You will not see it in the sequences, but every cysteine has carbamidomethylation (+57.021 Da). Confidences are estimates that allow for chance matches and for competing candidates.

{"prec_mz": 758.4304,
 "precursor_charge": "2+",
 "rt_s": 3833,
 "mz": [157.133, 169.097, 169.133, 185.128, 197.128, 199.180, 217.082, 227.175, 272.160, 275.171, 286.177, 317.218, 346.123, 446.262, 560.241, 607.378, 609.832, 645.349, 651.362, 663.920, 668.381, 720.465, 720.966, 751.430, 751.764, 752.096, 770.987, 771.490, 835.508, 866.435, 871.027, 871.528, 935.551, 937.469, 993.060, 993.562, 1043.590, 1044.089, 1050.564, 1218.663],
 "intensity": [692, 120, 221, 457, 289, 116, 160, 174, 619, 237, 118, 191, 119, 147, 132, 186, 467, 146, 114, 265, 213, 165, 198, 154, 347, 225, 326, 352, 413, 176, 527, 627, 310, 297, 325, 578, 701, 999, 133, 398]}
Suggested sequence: VPTPNVSVVDLTFK
Confidence: low, 60%
Alternative assignments: none in contention
Peak assignments: 169.13 is a2, 197.13 is b2, 609.83 is y11 2+, 651.36 is y12-H2O 2+, 1218.66 is y11

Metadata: Organism of origin: Synechocystis sp. PCC 6803 substr. GT-S. Protein cleavage by trypsin. Run on Q Exactive HF.